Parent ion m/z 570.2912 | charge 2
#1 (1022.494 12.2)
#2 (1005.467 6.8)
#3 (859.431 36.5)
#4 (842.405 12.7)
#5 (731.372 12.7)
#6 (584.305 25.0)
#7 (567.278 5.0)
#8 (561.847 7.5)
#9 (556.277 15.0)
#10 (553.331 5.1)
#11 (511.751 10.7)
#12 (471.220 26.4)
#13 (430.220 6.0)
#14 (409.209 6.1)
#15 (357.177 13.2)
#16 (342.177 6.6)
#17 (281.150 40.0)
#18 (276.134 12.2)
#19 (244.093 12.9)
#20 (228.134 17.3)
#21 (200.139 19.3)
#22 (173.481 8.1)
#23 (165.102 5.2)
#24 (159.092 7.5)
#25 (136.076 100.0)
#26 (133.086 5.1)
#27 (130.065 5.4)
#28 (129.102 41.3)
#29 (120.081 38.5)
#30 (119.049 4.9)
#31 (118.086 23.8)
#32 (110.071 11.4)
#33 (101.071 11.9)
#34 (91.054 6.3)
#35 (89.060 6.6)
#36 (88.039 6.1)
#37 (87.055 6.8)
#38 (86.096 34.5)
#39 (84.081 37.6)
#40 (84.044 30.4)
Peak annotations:
118.086: y1
281.150: y2
409.209: y3
556.277: y4
228.134: b2
342.177: b3
471.220: b4
584.305: b5
731.372: b6
859.431: b7
1022.494: b8
567.278: b5-NH3
842.405: b7-NH3
1005.467: b8-NH3
87.055: a1
200.139: a2
244.093: internal-NE
276.134: internal-FQ
357.177: internal-LNE
84.044: imm. E-H2O
86.096: imm. L/I
101.071: imm. Q
120.081: imm. F
136.076: imm. Y
What it could be: {"NLNEIFQYV": "99%"}
Formula: C53H78N12O16 | Calculated monoisotopic mass: 1138.5659 Da | Precursor mass error: +1.7 ppm | Explained intensity: 75% | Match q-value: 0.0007 | Observed mass: 1138.568 Da | Residues whose order the peaks leave open: N1-L2

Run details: The origin of the sample is Homo sapiens. Sample conditions: run type: fraction series; strain: SK-N-MC expressing HLA-A*02:01; material: cells; health: Ewing sarcoma; treatment: interferon gamma; dose: 100 IU/mL; time: 24 h; extract: HLA class I peptides (bb7.2 immunoprecipitation); fraction: 8. Enzyme field: none; sample not digested. The spectra come from Orbitrap Fusion, and fragmentation was by HCD.